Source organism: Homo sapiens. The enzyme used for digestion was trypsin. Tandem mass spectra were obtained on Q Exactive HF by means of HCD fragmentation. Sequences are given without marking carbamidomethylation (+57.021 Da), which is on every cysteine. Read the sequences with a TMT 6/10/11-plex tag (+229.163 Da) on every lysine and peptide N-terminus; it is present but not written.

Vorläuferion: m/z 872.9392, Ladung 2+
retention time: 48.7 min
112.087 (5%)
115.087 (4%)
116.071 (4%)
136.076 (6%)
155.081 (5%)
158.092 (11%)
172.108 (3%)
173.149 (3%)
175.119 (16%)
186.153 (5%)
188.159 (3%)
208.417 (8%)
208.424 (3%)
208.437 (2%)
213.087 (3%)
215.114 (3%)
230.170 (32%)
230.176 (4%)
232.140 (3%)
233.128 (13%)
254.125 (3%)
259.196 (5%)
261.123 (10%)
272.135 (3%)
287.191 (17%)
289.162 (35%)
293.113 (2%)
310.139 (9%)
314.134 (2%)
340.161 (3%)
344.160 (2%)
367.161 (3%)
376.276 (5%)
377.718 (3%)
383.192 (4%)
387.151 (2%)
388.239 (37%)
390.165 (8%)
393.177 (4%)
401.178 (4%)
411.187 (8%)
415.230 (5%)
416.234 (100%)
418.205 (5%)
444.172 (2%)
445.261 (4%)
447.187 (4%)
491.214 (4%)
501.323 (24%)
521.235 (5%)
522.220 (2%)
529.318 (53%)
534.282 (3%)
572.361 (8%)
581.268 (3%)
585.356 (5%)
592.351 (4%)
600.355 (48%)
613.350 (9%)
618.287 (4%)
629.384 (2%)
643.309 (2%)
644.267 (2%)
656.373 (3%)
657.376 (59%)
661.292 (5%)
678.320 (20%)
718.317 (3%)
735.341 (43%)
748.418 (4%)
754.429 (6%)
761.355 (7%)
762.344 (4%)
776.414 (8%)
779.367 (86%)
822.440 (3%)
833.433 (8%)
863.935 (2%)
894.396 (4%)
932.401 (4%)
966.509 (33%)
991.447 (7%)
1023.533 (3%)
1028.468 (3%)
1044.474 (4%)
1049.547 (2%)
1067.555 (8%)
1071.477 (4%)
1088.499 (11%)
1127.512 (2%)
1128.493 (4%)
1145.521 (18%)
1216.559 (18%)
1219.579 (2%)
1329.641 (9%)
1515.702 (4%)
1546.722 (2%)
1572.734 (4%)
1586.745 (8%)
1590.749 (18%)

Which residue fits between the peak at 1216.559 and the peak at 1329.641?
With a residue mass of 113.084, leucine or isoleucine (L/I) matches the gap of 113.082.

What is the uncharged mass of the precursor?
Applying (m/z − 1.00728) × 2 yields 1743.864 Da.

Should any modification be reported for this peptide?
No reportable modification.

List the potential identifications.
#1 GEIAGPPDTPYEGGR (99%)

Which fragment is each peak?
416.234 -> b2 | 779.367 -> y7 | 657.376 -> b5 | 529.318 -> b3 | 600.355 -> b4 | 388.239 -> a2 | 289.162 -> y3 | 966.509 -> b8 | 230.170 -> whole tag | 501.323 -> a3 | 678.320 -> y6 | 1216.559 -> y12 | 1145.521 -> y11 | 287.191 -> b1 | 175.119 -> y1 | 233.128 -> internal-PY-CO | 1088.499 -> y10 | 158.092 -> y1-NH3 | 261.123 -> internal-PY | 310.139 -> internal-PPD | 1329.641 -> y13 | 1067.555 -> b9 | 572.361 -> a4 | 411.187 -> internal-PPDT | 390.165 -> internal-PYE | 761.355 -> y7-H2O | 991.447 -> y9 | 754.429 -> b6 | 136.076 -> Y immonium | 259.196 -> a1 | 661.292 -> y6-NH3 | 418.205 -> y4 | 155.081 -> internal-GP | 112.087 -> R-NH3 immonium | 401.178 -> y4-NH3 | 1128.493 -> y11-NH3 | 447.187 -> internal-PYEG | 894.396 -> y8 | 491.214 -> internal-TPYE | 1071.477 -> y10-NH3 | 762.344 -> y7-NH3 | 367.161 -> internal-GPPD | 272.135 -> y3-NH3 | 581.268 -> y5 | 213.087 -> internal-PD | 215.114 -> y2-NH3 | 232.140 -> y2 | 293.113 -> internal-YE | 1049.547 -> b9-H2O | 1127.512 -> y11-H2O | 629.384 -> a5 | 314.134 -> internal-PDT | 863.935 -> prec-H2O++